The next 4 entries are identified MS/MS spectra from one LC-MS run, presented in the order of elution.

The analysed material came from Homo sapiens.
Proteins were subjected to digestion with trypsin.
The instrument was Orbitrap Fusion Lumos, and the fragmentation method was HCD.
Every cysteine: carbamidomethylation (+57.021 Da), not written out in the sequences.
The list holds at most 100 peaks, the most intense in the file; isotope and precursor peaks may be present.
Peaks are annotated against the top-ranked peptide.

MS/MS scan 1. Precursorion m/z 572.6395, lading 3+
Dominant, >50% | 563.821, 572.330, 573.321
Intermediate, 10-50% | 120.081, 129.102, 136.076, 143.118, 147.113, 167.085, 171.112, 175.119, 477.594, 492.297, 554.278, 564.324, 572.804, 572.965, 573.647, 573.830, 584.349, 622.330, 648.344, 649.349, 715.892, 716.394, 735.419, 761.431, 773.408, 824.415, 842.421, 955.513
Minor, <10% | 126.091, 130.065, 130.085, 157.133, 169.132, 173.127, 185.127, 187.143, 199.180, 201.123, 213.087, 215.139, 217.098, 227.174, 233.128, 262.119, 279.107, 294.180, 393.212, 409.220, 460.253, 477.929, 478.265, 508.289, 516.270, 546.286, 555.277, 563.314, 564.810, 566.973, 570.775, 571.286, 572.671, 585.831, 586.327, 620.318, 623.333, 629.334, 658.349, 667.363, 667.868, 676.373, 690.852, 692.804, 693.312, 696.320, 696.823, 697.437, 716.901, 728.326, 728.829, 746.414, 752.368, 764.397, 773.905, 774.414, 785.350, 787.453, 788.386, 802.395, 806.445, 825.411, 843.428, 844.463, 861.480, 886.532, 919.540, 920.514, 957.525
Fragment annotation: Imm-Y at 136.076, a2 at 143.118, b2 at 171.112, y1 at 175.119, y14+++ at 477.594, y14+++ isotope at 477.929, y14+++ 2nd isotope at 478.265, y12++ at 585.831, y13++ at 667.363, y13++ isotope at 667.868, y7 at 676.373, y14++ at 715.892, y14++ isotope at 716.394, y14++ 2nd isotope at 716.901, y15-H2O++ at 764.397, y15++ at 773.408, y15++ isotope at 773.905, y9 at 844.463
Best hit: GLDPYNVLAPKGASGTR, 90%
Precursor mass error: -2.1 ppm
Likely interfering peptide: QPLALNVAYR, charge 2, m/z 572.83; its peaks: y3 at 409.220, y4 at 508.289, y5 at 622.330, y7 at 806.445, y8 at 919.540

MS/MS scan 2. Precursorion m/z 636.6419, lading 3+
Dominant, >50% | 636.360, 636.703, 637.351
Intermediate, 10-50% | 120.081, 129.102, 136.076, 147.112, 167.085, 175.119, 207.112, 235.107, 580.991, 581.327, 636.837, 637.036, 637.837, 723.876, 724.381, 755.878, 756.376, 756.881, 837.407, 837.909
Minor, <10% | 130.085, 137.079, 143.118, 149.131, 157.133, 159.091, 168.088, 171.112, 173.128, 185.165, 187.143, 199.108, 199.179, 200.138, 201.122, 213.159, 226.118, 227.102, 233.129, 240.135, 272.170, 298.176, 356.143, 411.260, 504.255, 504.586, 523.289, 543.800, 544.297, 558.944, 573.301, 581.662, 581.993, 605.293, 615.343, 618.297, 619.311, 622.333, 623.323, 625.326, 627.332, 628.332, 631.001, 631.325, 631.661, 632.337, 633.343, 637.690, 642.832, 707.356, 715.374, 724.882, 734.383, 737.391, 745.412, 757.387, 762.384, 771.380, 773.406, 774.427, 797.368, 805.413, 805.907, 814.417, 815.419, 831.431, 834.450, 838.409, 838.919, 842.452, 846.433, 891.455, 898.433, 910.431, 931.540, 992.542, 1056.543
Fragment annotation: Imm-F at 120.081, y1-H2O at 129.102, y1-NH3 at 130.085, Imm-Y at 136.076, Imm-Y isotope at 137.079, y1 at 147.112, a2 at 207.112, b2 at 235.107, internal PEE at 356.143, y13+++ at 504.255, y13+++ isotope at 504.586, y4 at 523.289, y11++ at 642.832, y12++ at 707.356, y13-CH4SO++ at 723.876, y13-CH4SO++ isotope at 724.381, y13-CH4SO++ 2nd isotope at 724.882, y13++ at 755.878, y13++ isotope at 756.376, y13++ 2nd isotope at 756.881, y13++ 3rd isotope at 757.387, y14-CH4SO++ at 805.413, y14++ at 837.407, y14++ isotope at 837.909, y14++ 2nd isotope at 838.409, y9-CH4SO at 992.542, y9 at 1056.543
Best hit: SFYPEEVSSM[Oxidation]VLTKM[Oxidation]K, 90%
Precursor mass error: -0.9 ppm

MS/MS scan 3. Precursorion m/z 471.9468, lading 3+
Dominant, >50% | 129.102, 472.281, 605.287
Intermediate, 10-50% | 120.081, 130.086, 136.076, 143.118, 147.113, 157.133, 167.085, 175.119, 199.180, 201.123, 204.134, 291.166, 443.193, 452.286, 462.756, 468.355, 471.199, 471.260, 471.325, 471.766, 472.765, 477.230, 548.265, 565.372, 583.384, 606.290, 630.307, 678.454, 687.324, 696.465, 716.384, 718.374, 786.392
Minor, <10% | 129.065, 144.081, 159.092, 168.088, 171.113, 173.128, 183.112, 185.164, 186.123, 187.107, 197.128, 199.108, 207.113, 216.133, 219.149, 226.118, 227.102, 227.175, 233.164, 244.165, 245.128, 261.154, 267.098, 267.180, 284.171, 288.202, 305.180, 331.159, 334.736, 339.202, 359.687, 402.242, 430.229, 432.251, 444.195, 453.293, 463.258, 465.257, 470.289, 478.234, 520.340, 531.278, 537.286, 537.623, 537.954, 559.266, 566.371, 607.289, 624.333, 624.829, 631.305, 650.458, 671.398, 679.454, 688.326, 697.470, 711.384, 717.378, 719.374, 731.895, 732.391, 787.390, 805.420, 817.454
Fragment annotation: y1-H2O at 129.102, y1-NH3 at 130.086, y1 at 147.113, y2-H2O at 186.123, y2-NH3 at 187.107, a2 at 201.123, y2 at 204.134, y3 at 291.166, b3-H2O at 339.202, y8++ at 359.687, b4-H2O at 452.286, b4-H2O isotope at 453.293, internal KLLL at 468.355, b4 at 470.289, y5 at 477.230, y5 isotope at 478.234, y6 at 548.265, b5-H2O at 565.372, b5-H2O isotope at 566.371, b5 at 583.384, y7 at 605.287, y7 isotope at 606.290, y7 2nd isotope at 607.289, b6-H2O at 678.454, b6-H2O isotope at 679.454, b6 at 696.465, b6 isotope at 697.470, y8 at 718.374, y8 isotope at 719.374
Best hit: EVKLLLLGAGESGK, 99%
Precursor mass error: -3.8 ppm

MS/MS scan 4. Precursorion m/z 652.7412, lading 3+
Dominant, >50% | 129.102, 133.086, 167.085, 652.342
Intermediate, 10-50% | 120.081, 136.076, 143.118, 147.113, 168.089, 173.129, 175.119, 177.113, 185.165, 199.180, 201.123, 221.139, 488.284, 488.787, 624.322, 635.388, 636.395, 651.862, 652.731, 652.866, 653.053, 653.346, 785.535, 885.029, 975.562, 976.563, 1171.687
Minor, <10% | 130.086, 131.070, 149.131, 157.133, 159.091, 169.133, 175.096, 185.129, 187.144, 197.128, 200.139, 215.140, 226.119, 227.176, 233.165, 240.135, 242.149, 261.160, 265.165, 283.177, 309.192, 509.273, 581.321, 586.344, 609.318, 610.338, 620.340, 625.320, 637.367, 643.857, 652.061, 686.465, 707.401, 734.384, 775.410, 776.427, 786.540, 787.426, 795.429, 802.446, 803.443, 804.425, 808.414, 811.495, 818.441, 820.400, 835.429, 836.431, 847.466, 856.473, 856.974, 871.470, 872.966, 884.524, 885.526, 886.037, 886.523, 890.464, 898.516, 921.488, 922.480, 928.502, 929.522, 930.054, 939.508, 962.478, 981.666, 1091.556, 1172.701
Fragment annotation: Imm-F at 120.081, y1-H2O at 129.102, y1-NH3 at 130.086, y1 at 147.113, b2 at 200.139, y8++ at 488.284, y8++ isotope at 488.787, y4 at 509.273, y10++ at 586.344, y5-NH3 at 620.340, y5 at 637.367, b6 at 686.465, b7 at 785.535, b7 isotope at 786.540, y8 at 975.562, y8 isotope at 976.563, y10 at 1171.687, y10 isotope at 1172.701
Best hit: KAIIIFVPVPQLKSFQK, 90%
Precursor mass error: +2.3 ppm